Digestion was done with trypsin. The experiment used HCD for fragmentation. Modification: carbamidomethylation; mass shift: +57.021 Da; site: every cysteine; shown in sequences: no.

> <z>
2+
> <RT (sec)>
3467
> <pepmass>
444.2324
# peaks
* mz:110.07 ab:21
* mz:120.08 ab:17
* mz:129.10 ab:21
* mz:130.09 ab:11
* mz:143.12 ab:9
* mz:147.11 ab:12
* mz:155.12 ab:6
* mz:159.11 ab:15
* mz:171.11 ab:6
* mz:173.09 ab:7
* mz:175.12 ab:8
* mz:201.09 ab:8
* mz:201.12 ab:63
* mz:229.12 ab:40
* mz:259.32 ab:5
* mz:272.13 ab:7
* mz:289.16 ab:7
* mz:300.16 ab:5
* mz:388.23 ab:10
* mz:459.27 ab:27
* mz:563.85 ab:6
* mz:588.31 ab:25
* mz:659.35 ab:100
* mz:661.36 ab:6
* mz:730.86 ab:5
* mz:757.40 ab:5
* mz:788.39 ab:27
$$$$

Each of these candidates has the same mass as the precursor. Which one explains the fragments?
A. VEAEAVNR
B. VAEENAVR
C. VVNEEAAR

The answer is VEAEAVNR, option A. Count of matched b and y ions: 9 for A, 6 for B and 2 for C.

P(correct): 0.99
Peak labels: y6 = 659.35 | a2 = 201.12 | b2 = 229.12 | y7 = 788.39 | y4 = 459.27 | y5 = 588.31 | y3 = 388.23 | AV-CO internal = 143.12 | EA internal = 201.09 | y1 = 175.12 | y2 = 289.16 | y2-NH3 = 272.13 | EA-CO internal = 173.09 | AV internal = 171.11 | b3 = 300.16